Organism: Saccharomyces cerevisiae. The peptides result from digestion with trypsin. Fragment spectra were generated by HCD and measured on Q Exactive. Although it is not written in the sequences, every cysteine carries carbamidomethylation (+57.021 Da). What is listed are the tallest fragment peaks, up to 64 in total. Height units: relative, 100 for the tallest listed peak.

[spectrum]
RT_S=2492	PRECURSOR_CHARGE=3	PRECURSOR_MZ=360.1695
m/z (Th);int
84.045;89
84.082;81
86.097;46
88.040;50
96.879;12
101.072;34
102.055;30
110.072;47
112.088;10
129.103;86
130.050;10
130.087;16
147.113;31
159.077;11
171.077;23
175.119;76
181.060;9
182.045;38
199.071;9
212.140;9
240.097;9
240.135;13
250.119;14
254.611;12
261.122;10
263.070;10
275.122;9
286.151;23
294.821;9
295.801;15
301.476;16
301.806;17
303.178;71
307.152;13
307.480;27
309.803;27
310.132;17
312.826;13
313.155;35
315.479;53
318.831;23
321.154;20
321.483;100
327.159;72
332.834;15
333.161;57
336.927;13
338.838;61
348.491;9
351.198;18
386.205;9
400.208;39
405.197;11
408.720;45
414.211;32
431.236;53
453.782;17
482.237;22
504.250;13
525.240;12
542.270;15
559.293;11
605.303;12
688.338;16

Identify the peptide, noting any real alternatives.
* DM(ox)KEQQQR, 0.99

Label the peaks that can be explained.
imm. E-H2O 84.045
imm. K-NH3 84.082
y1 175.119
y2 303.178
parent-CH4SO³⁺ 338.838
y3 431.236
a1 88.040
y6²⁺ 408.720
y6-NH3²⁺ 400.208
imm. Q 101.072
y3-NH3 414.211
imm. E 102.055
y2-NH3 286.151
y7²⁺ 482.237
y5 688.338
y4-NH3 542.270
y4 559.293
b2 263.070
imm. R-NH3 112.088
int KEQ 386.205
b2-CH4SO 199.071